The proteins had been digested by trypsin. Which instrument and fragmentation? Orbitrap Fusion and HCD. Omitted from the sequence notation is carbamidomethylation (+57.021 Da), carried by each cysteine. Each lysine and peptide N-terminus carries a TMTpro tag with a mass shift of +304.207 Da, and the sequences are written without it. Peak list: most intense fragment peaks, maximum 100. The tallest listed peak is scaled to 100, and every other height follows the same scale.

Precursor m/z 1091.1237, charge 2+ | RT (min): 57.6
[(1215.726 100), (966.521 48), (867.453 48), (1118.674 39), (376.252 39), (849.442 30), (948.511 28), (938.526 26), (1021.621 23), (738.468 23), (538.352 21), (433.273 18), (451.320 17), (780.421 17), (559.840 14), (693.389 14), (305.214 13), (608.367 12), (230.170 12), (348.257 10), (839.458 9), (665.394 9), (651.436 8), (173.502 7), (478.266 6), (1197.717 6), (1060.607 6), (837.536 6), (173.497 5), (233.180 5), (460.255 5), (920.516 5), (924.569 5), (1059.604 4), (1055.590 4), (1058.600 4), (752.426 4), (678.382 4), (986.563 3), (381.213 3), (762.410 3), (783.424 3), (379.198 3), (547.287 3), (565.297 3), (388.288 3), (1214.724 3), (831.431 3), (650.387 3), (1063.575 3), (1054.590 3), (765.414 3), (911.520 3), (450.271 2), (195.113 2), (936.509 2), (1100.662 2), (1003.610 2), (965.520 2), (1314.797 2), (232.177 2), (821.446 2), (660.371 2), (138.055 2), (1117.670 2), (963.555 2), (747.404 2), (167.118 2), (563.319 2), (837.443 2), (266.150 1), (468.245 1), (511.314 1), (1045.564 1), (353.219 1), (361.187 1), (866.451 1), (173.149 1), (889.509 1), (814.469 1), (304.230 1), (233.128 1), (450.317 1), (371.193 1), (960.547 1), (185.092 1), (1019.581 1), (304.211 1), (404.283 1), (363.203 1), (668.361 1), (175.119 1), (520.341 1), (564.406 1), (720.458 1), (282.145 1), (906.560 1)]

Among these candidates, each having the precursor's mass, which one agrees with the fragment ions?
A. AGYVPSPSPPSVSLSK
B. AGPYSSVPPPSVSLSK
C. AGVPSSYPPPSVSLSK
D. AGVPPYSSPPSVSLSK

Candidate B.

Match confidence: 0.99
Peak assignments: 451.320: y1; 538.352: y2; 651.436: y3; 738.468: y4; 837.536: y5; 924.569: y6; 1021.621: y7; 1118.674: y8; 559.840: y8++; 1215.726: y9; 608.367: y9++; 1314.797: y10; 376.252: b1; 433.273: b2; 693.389: b4; 780.421: b5; 867.453: b6; 966.521: b7; 1063.575: b8; 520.341: y2-H2O; 720.458: y4-H2O; 906.560: y6-H2O; 1003.610: y7-H2O; 1100.662: y8-H2O; 1197.717: y9-H2O; 762.410: b5-H2O; 849.442: b6-H2O; 948.511: b7-H2O; 1045.564: b8-H2O; 348.257: a1; 665.394: a4; 752.426: a5; 839.458: a6; 938.526: a7; 167.118: internal PP-CO; 185.092: internal PS; 195.113: internal PP; 282.145: internal PPS; 371.193: internal SSVP; 379.198: internal PPPS; 381.213: internal SVPP; 468.245: internal PPSVS; 478.266: internal PPPSV; 565.297: internal PPPSVS; 305.214: tag ion